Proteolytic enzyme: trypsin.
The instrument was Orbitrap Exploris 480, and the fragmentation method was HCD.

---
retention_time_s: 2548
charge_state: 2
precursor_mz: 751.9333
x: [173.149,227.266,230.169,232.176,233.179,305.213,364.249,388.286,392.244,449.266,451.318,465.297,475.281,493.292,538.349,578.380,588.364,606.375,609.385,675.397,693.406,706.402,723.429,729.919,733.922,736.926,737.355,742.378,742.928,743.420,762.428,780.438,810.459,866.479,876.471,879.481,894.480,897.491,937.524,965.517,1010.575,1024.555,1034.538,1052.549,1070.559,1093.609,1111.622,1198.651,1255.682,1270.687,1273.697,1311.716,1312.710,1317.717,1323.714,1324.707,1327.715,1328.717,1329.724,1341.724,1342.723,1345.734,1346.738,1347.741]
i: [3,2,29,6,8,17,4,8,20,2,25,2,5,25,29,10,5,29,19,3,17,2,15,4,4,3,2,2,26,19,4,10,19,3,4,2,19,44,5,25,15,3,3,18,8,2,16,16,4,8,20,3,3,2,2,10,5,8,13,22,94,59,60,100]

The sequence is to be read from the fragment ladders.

Precursor m/z 751.9333 at 2+ works out to 1501.852 Da neutral mass.

The y ladder begins at 19.018 (water plus a proton) and is read from the C-terminus:
y1 451.318: +432.300 = K(+304.21)
y2 538.349: +87.031 = S
y3 609.385: +71.036 = A
y4 723.429: +114.044 = N
y5 810.459: +87.030 = S
y6 897.491: +87.032 = S
y7 1010.575: +113.084 = L/I
y8 1111.622: +101.047 = T
Last y ion to whole peptide (MH+): 391.24 = S with the terminal +304.21

b series read N-terminus first; origin at a proton (1.007):
b1 392.244: +391.237 = S with the terminal +304.21
b2 493.292: +101.048 = T
b3 606.375: +113.083 = L/I
b4 693.406: +87.031 = S
b5 780.438: +87.032 = S
b6 894.480: +114.042 = N
b7 965.517: +71.037 = A
b8 1052.549: +87.032 = S
Taking water and the last b ion from MH+ leaves 432.30 = K(+304.21)

Result: [TMTpro]-STISSNASK[TMTpro], 1501.860 Da (calculated). The masses do not tell L from I, so that choice is not read from the ladders.

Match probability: 0.99
Marked peaks: 305.213 is whole tag; 364.249 is a1; 392.244 is b1; 451.318 is y1; 465.297 is a2; 475.281 is b2-H2O; 493.292 is b2; 538.349 is y2; 578.380 is a3; 588.364 is b3-H2O; 606.375 is b3; 609.385 is y3; 675.397 is b4-H2O; 693.406 is b4; 706.402 is y4-NH3; 723.429 is y4; 742.928 is p-H2O++; 743.420 is p-NH3++; 762.428 is b5-H2O; 780.438 is b5; 810.459 is y5; 876.471 is b6-H2O; 879.481 is y6-H2O; 894.480 is b6; 897.491 is y6; 937.524 is a7; 965.517 is b7; 1010.575 is y7; 1024.555 is a8; 1034.538 is b8-H2O; 1052.549 is b8; 1093.609 is y8-H2O; 1111.622 is y8